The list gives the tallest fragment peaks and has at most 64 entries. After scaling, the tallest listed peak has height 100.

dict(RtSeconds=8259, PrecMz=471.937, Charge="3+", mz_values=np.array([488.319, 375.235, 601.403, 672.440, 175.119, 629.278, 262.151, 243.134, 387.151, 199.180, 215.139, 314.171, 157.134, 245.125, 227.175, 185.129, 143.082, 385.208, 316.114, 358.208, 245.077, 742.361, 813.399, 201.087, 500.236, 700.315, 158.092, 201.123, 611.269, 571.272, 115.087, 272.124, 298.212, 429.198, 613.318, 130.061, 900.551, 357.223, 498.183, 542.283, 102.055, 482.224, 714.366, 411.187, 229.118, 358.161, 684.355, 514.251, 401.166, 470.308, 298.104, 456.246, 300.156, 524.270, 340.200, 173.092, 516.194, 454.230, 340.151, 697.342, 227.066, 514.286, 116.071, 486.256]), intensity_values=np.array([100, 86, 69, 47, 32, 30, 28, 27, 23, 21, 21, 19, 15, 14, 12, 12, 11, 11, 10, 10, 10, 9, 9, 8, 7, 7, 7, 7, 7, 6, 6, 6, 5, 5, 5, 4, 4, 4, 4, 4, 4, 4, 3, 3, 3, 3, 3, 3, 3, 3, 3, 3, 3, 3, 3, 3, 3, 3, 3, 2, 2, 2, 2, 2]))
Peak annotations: Imm-E 102.055; internal-AA-CO 115.087; internal-AA 143.082; internal-IA-CO 157.134; y1-NH3 158.092; internal-EA-CO 173.092; y1 175.119; internal-IA 185.129; internal-LL-CO 199.180; internal-EA 201.087; internal-LS 201.123; a2 215.139; internal-ED-H2O 227.066; internal-LL 227.175; internal-DI 229.118; b2 243.134; internal-ED 245.077; y2-NH3 245.125; y2 262.151; internal-EAA 272.124; internal-AED-H2O 298.104; internal-IAL 298.212; internal-DIA 300.156; b3 314.171; internal-AED 316.114; internal-EDI-H2O 340.151; y3-H2O 357.223; internal-EDI 358.161; y3-NH3 358.208; y3 375.235; b4 385.208; internal-AAED 387.151; internal-EAAE 401.166; internal-AEDI 429.198; y4-H2O 470.308; a5 486.256; y4 488.319; b5 514.251; y5 601.403; b6-H2O 611.269; b6 629.278; y6 672.440; a7 714.366; b7 742.361; b8 813.399; y8 900.551
Ranking:
#1 LEAAEDIALLLSR, probability 99%
Modified residues: none; Calculated mass: 1412.7875 Da; Share of listed intensity explained: 91%; Cleavages seen: 11 of 12; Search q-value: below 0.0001; Precursor neutral mass: 1412.789 Da

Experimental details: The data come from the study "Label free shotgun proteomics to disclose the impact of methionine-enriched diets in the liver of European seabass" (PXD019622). Sample origin: Dicentrarchus labrax. The sample was digested using trypsin. Measurements were performed with Q Exactive as the instrument.